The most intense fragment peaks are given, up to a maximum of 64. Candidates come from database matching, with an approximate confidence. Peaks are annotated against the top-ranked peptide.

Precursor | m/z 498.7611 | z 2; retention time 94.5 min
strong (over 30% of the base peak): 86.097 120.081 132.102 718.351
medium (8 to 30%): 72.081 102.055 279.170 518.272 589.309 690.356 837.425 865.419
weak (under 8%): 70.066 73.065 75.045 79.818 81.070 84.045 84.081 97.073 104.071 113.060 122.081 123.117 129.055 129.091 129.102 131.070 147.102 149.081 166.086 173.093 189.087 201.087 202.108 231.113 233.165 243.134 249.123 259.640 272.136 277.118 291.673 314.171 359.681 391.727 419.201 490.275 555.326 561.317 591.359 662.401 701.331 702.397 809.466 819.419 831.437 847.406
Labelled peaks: imm. V 72.08, imm. E-H2O 84.05, imm. L/I 86.10, imm. E 102.06, imm. F 120.08, y1 132.10, internal-AE-CO 173.09, internal-AE 201.09, internal-EF-CO 249.12, b4²⁺ 259.64, b2 272.14, internal-EF 277.12, y2 279.17, b6²⁺ 359.68, b3 419.20, a4 490.28, b4 518.27, a5 561.32, b5 589.31, a6 690.36, b6-NH3 701.33, b6 718.35, a7 837.43, b7-H2O 847.41, b7 865.42
Peptide call: RDFVAEFL - 99%
Modifications: none
Molecular formula: C47H69N11O13
Backbone bonds with an ion: 6 of 7
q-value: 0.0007
Taxon: Homo sapiens

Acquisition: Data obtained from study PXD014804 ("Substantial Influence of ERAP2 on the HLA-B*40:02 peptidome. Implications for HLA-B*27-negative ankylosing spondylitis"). Sample: Homo sapiens. Recorded for this sample: strain: HMy2.C1R transfected with HLA-B*40:02; material: B lymphoblastoid cells; extract: HLA class I-bound peptides (W6/32 immunoaffinity, acid elution). No protease was used to prepare these peptides. Which instrument and fragmentation? Q Exactive and HCD.